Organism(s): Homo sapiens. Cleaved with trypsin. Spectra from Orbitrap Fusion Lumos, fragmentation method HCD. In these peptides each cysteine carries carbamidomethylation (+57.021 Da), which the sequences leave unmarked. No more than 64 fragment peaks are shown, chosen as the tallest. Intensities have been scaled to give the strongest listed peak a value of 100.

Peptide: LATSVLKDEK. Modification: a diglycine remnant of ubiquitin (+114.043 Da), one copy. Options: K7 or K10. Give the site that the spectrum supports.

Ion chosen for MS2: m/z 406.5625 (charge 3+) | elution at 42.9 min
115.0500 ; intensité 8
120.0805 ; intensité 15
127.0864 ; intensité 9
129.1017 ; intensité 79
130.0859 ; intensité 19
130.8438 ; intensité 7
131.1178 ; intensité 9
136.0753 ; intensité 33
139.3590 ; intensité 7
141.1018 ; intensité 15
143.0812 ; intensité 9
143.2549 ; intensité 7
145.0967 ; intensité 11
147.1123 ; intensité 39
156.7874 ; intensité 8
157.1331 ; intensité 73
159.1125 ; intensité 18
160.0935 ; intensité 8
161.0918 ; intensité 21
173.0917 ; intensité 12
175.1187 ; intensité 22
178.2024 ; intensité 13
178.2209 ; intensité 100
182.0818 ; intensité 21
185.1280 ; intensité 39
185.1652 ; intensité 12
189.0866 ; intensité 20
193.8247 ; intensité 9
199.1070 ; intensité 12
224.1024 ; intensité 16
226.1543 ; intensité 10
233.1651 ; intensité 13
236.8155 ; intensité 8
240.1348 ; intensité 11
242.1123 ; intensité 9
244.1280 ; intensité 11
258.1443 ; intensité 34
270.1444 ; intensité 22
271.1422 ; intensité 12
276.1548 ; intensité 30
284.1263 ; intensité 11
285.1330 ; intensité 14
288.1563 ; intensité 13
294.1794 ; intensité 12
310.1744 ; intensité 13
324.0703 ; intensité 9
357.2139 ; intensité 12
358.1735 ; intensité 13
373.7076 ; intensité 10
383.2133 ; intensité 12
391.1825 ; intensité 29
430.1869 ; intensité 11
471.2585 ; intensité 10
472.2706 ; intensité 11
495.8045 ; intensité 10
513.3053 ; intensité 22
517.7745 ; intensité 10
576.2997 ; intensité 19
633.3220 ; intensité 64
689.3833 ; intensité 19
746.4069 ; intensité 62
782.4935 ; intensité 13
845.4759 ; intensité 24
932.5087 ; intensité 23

Modification at K7 explains y1 at 147.1123, y2 at 276.1548 and y3 at 391.1825; modification at K10 does not. The site is K7, and the peptide is written LATSVLK(+114.04)DEK.

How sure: 99%
Interpreted peaks: 129.1017 -> y1-18 | 157.1331 -> a2 | 633.3220 -> y4 | 746.4069 -> y5 | 185.1280 -> b2 | 147.1123 -> y1 | 258.1443 -> y2-18 | 276.1548 -> y2 | 391.1825 -> y3 | 845.4759 -> y6 | 932.5087 -> y7 | 270.1444 -> int TSV-18 | 130.0859 -> y1-17 | 288.1563 -> int TSV | 472.2706 -> b5 | 373.7076 -> y5^2+ | 471.2585 -> int LK(+114.04)D